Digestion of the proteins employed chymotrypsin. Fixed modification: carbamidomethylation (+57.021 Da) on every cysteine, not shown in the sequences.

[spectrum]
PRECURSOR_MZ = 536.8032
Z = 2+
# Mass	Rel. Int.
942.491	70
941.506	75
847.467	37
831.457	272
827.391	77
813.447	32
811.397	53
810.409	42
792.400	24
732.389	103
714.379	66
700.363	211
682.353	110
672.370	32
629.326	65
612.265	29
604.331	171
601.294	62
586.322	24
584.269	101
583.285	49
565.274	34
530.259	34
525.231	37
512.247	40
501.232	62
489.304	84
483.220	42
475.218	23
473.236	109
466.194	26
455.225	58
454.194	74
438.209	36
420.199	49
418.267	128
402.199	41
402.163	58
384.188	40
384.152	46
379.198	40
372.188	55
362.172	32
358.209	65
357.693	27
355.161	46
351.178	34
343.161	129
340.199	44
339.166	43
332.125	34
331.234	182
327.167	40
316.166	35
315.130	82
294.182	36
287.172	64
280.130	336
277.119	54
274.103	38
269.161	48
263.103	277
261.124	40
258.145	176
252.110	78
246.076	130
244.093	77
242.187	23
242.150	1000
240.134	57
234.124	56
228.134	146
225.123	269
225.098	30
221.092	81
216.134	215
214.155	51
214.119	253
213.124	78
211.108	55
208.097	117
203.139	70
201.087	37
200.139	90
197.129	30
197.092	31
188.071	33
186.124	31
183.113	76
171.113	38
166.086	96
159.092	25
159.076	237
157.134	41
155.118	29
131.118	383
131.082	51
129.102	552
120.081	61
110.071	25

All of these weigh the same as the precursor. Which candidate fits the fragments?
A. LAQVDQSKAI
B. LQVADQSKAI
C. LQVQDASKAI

The answer is LQVQDASKAI, option C.

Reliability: 99%
Ions assigned:
* 242.150 = b2
* 831.457 = y8
* 225.123 = b2-NH3
* 331.234 = y3
* 604.331 = y6
* 343.161 = int VQD
* 418.267 = y4
* 732.389 = y7
* 489.304 = y5
* 315.130 = int QDA
* 941.506 = b9
* 942.491 = y9-NH3
* 203.139 = y2
* 714.379 = y7-H2O
* 358.209 = int ASKA
* 287.172 = int ASK
* 402.163 = int QDAS
* 214.155 = a2
* 269.161 = int ASK-H2O
* 402.199 = int DASK
* 274.103 = int DAS
* 813.447 = y8-H2O
* 357.693 = y7-H2O^2
* 586.322 = y6-H2O